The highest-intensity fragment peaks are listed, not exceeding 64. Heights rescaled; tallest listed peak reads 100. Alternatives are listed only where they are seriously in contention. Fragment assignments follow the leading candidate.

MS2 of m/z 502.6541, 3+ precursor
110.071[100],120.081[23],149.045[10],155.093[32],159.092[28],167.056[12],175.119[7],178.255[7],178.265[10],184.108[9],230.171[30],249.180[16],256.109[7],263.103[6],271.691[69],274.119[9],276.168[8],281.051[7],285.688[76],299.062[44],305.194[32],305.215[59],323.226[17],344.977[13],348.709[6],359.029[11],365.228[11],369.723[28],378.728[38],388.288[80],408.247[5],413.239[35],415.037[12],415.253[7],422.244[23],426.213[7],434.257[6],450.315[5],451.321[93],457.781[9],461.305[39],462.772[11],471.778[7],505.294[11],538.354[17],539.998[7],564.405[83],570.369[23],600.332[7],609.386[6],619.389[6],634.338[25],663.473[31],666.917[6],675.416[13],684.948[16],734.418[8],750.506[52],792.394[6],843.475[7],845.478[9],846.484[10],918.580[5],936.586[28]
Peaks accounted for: 451.32 = y1, 564.41 = y2, 663.47 = y3, 750.51 = y4, 936.59 = y5, 684.95 = y6(2+), 570.37 = b2, 285.69 = b2(2+), 378.73 = b3(2+), 843.48 = b4, 422.24 = b4(2+), 471.78 = b5(2+), 918.58 = y5-H2O, 369.72 = b3-H2O(2+), 413.24 = b4-H2O(2+), 462.77 = b5-H2O(2+), 256.11 = int. WS-H2O, 274.12 = int. WS, 619.39 = int. K[+304.2071]W, 110.07 = immonium H, 159.09 = immonium W, 305.22 = tag ion
Peptide call: HK[+304.2071]WSVLK[+304.2071]
Probability correct: 0.99
Formula: C59[13C]14H118N14[15N]4O15 | Precursor error: +2.0 ppm | Bond coverage: 6 of 6 | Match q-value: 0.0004 | Taxon: Mus musculus | Observed mass: 1504.940 Da | Residues the ladder does not order: none

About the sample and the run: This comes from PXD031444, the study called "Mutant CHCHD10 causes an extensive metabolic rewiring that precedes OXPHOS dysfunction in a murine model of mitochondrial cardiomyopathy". Sample from Mus musculus. Recorded for this sample: material: heart. Enzyme used for proteolysis: trypsin. Recorded with HCD fragmentation (instrument: Orbitrap Fusion Lumos).